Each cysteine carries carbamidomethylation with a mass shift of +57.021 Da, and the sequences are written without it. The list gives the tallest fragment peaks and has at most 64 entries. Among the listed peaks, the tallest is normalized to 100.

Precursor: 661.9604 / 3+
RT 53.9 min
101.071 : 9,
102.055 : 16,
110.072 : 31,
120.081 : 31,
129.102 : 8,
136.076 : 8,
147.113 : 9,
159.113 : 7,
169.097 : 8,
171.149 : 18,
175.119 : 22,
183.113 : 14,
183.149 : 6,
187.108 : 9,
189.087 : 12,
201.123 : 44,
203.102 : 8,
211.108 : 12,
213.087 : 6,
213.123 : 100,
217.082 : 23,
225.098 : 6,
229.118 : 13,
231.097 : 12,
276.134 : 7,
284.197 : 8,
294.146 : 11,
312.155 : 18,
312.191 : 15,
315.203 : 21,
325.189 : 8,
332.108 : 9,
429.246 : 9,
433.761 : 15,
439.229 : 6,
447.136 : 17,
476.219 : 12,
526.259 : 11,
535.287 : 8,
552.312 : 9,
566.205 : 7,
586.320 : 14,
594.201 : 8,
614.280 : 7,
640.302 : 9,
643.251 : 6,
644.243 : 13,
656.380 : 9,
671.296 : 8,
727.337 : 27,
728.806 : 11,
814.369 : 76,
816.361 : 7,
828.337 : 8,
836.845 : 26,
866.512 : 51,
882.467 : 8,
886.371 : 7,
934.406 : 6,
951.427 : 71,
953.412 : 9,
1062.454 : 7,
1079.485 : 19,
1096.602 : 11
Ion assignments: 175.12 (y1 +R) | 439.23 (y3 +TY) | 526.26 (y4 +S) | 640.30 (y5 +N) | 727.34 (y6 +S) | 814.37 (y7 +S) | 951.43 (y8 +H) | 476.22 (y8++) | 1079.49 (y9 +Q) | 671.30 (y11++ +DF) | 728.81 (y12++ +D) | 836.85 (y14++ +SE) | 886.37 (y15++ +V) | 213.12 (b2 +[Acetyl]-AV) | 312.19 (b3 +V) | 934.41 (y8-NH3) | 1062.45 (y9-NH3) | 828.34 (y14-NH3++) | 284.20 (a3) | 159.11 (int. VS-CO) | 169.10 (int. VS-H2O) | 187.11 (int. VS) | 189.09 (int. ST) | 217.08 (int. SE) | 225.10 (int. HS) | 276.13 (int. FQ) | 332.11 (int. SED) | 447.14 (int. SEDD) | 101.07 (immonium Q) | 102.06 (immonium E) | 110.07 (immonium H) | 120.08 (immonium F) | 136.08 (immonium Y)
Likeliest peptide: [Acetyl]-AVVSEDDFQHSSNSTYR
Estimated probability: 99%
Modified residues: acetylation on the N-terminus; Explained intensity: 62%; From protein: Equilibrative nucleoside transporter 3 (SLC29A3, Q9BZD2); Protein positions: 2-18; Residues whose order the peaks leave open: A1-V2, S4-E5, D7-F8, T15-Y16

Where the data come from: Material from Homo sapiens was analysed. HEPES/NP-40 lysis, reduction, alkylation, in-solution trypsin digestion, C18 desalting, SCX fractionation, Fe-IMAC phosphopeptide enrichment; EASY-nLC C18 nano-LC on a Q Exactive, positive-mode DDA top-10 HCD, 110 min gradient. Sample conditions: material: primary macrophages; treatment: uninfected; time: 6 h; extract: phosphopeptide enrichment (iron affinity); method: Q Exactive positive DDA top10 HCD, 110 min gradient. The digest was prepared with trypsin. The method of fragmentation was HCD.